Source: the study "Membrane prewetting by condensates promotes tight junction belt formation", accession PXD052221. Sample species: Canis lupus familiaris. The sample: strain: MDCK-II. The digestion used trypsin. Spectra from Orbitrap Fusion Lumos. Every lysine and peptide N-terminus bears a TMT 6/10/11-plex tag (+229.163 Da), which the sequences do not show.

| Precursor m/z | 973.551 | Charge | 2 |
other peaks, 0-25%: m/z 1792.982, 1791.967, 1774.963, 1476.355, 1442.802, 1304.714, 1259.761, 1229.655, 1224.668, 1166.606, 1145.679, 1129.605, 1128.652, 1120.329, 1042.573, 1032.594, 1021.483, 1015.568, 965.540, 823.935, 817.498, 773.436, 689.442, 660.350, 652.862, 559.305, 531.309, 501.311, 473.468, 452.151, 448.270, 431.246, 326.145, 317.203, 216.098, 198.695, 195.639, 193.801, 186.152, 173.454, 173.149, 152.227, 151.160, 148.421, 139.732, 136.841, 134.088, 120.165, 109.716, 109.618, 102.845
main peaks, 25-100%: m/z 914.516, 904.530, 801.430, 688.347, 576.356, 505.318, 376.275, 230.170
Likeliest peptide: SNQELLQSQLAEK, probability 99%
Mods: only the fixed ones
Molecular formula: C78[13C]8H146N20[15N]2O28
Matched intensity: 64%
Bond coverage: 12 of 12
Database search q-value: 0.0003
Source protein: General vesicular transport factor p115 (USO1, A0A8C0RKH7)
Precursor neutral mass: 1945.087 Da
Residues whose order the peaks leave open: none
Interpreted peaks:
mz,ion
230.17,cleaved tag
688.35,b4
376.28,y1
801.43,b5
576.36,y3
904.53,y6
914.52,b6
505.32,y2
431.25,b2
1042.57,b7
689.44,y4
660.35,a4
773.44,a5
1032.59,y7
531.31,a3
1129.61,b8
559.31,b3
817.50,y5
1015.57,y7-NH3
1145.68,y8
317.20,b1
216.10,internal QS
1128.65,y8-NH3